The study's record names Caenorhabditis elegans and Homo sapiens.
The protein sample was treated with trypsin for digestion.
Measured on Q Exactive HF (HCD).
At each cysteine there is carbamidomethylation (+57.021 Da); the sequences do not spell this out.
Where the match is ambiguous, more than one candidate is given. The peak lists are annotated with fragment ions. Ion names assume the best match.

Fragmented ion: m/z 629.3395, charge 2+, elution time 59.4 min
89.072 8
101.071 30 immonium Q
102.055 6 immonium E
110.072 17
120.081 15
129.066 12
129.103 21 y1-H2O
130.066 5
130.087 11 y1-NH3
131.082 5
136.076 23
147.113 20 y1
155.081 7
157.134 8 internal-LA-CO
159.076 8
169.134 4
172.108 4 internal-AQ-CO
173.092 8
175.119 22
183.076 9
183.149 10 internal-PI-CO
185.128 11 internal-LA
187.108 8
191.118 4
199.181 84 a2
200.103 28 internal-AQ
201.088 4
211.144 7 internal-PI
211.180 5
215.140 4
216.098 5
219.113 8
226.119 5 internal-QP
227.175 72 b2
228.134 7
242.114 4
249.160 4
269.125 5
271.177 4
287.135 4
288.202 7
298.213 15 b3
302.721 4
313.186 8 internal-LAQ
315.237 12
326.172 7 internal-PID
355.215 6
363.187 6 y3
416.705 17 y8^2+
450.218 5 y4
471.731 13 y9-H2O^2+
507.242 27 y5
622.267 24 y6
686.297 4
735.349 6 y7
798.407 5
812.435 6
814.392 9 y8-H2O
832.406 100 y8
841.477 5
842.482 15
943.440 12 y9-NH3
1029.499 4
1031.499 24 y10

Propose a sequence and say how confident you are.
- LLAQPIDGSSEK (firm)

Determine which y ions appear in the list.
y1, y3, y4, y5, y6, y7, y8 and y10.

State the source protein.
Uncharacterized protein C51G7.4 (C51G7.4, Q9N5W1, Caenorhabditis elegans), residues 127 to 138; it is shared, with other genes numbering 2.

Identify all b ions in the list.
b2 and b3.